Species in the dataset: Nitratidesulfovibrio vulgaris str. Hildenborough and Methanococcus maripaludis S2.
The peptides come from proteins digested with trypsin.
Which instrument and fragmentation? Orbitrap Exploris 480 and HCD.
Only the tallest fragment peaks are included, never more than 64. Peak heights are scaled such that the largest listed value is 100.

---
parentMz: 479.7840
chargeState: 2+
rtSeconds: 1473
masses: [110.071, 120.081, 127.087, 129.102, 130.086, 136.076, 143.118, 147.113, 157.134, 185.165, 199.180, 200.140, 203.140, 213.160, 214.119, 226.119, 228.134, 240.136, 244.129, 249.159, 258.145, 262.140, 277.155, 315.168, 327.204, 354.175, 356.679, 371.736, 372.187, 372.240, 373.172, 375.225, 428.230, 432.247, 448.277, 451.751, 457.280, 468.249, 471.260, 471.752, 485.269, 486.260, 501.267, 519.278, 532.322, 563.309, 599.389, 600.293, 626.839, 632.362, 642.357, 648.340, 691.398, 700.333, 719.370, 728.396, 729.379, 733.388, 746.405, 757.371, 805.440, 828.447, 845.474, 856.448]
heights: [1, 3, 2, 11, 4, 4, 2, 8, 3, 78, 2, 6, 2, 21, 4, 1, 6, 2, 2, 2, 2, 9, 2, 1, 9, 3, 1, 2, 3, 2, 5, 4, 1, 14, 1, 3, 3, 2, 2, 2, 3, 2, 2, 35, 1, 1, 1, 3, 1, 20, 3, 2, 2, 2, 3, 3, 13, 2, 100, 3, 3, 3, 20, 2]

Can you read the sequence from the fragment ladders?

Precursor m/z 479.7840, charge 2+, neutral mass 957.553 Da.

y ladder, read from the C-terminal end, beginning with water plus a proton (19.018):
y1 147.113: +128.095 = K
y2 262.140: +115.027 = D
y3 375.225: +113.085 = L/I
y4 432.247: +57.022 = G
y5 519.278: +87.031 = S
y6 632.362: +113.084 = L/I
y7 746.405: +114.043 = N
y8 845.474: +99.069 = V
Mass difference, last y ion to MH+: 113.09 = L/I

b series, reading in from the N-terminus, initial value a proton (1.007):
b2 213.160: +212.153 = a gap that could be L/I + V
b3 327.204: +114.044 = N

Sequence matched: LVNLSGLDK (theoretical mass 957.549 Da). Telling L from I takes more than these masses.

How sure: near certain
Annotated peaks:
y1-18	129.102
y1-17	130.086
y1	147.113
a2	185.165
internal NL-28	200.140
b2	213.160
internal VN	214.119
internal NL	228.134
internal LSG-18	240.136
y2-18	244.129
internal LSG	258.145
y2	262.140
internal NLS	315.168
b3	327.204
internal NLSG	372.187
internal SGLD	373.172
y3	375.225
y4	432.247
y5-18	501.267
y5	519.278
y6	632.362
y7-18	728.396
y7-17	729.379
y7	746.405
y8-17	828.447
y8	845.474